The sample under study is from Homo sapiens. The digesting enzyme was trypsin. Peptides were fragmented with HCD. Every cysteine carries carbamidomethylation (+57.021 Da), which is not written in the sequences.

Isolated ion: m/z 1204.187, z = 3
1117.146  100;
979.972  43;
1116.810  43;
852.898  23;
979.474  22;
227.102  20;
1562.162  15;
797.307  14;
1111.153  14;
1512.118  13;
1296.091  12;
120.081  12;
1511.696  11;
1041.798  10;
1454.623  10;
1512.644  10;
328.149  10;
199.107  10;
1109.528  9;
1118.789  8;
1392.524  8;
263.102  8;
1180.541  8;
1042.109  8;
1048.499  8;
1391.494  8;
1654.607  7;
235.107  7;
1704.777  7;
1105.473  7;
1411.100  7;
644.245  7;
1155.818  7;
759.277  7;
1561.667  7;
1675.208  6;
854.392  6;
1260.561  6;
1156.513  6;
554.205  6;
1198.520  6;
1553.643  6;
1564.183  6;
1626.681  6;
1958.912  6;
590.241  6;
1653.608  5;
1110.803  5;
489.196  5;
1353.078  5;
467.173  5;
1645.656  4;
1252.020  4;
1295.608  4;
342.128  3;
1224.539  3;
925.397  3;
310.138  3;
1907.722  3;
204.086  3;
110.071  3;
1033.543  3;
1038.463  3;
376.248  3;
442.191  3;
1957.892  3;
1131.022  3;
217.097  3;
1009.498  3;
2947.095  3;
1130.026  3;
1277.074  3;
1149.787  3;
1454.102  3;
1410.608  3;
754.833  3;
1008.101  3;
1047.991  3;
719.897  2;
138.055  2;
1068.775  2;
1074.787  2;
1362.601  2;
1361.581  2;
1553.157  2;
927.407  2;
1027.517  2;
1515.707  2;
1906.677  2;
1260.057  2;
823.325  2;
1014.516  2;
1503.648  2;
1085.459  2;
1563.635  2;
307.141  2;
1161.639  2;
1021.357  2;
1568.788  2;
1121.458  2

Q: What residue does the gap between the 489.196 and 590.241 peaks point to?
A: Subtraction gives 101.045, which matches the residue mass of threonine (T) (101.048).

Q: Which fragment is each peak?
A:
y2+ 307.141
y3+ 467.173
y4+ 554.205
y6+ 797.307
y7+ 925.397
y8+ 1038.463
y9+ 1109.528
y10+ 1224.539
y11+ 1361.581
y12++ 754.833
y14+ 1704.777
y14++ 852.898
y17+ 1957.892
y17++ 979.474
y18++ 1047.991
y21++ 1260.057
y22++ 1295.608
y23++ 1353.078
y24++ 1410.608
y25++ 1454.102
y27++ 1561.667
y29+++ 1116.810
b2+ 263.102
b4+ 489.196
b5+ 590.241
b9+ 1021.357
b14+ 1653.608
y27-NH3++ 1553.157
b28-NH3++ 1564.183
a2+ 235.107
prec-NH3+++ 1198.520
int. PET-H2O 310.138
int. PET 328.149
int. DPE 342.128
int. PETN 442.191
int. PETNSD 644.245
immonium H 110.071
immonium F 120.081
y17++ 13C 979.972
y29+++ 13C 1117.146
y21++ 13C 1260.561
y24++ 13C 1411.100
y27++ 13C 1562.162
b14+ 13C 1654.607
y17+ 13C 1958.912

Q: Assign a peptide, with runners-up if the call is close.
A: FDPETNSDDACTYHPGVPVFHDALKGWSCCK [very strong]